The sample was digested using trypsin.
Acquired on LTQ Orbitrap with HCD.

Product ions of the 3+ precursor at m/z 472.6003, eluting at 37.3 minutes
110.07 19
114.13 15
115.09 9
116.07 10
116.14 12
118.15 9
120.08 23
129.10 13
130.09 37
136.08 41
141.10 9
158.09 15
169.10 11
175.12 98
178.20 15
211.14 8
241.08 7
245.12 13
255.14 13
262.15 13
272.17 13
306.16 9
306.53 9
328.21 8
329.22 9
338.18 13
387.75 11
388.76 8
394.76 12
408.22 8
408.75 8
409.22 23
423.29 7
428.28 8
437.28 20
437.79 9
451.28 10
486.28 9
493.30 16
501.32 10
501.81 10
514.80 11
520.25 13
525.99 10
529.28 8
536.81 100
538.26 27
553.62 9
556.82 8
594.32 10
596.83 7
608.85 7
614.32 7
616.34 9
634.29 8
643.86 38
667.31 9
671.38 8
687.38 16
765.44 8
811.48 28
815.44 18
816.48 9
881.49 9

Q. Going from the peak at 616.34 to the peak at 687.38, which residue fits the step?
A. The two peaks differ by 71.04; this matches alanine (A), residue mass 71.04.

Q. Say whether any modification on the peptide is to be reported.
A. Yes. The peptide carries the following: dimethylation on the N-terminus and dimethylation on K5.

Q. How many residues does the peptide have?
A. Its length is 12 residues.

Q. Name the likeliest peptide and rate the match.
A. [+28.0313]-TVDTK[+28.0313]QAQELAR (prob. 90%)

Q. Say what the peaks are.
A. 130.09 b1, 158.09 y1-NH3, 175.12 y1, 211.14 b2-H2O, 408.22 y7^2, 486.28 y8^2, 529.28 b9^2, 536.81 y9^2, 594.32 y10^2, 616.34 y5, 643.86 y11^2, 687.38 y6, 815.44 y7

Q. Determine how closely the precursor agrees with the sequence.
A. theoretical_mz=472.5999; error=+0.8 ppm.

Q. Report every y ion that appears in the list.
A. y1, y5, y6, y7, y8, y9, y10 and y11.

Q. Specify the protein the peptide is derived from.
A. GTPase KRas (Kras, P32883), residues 124 to 135.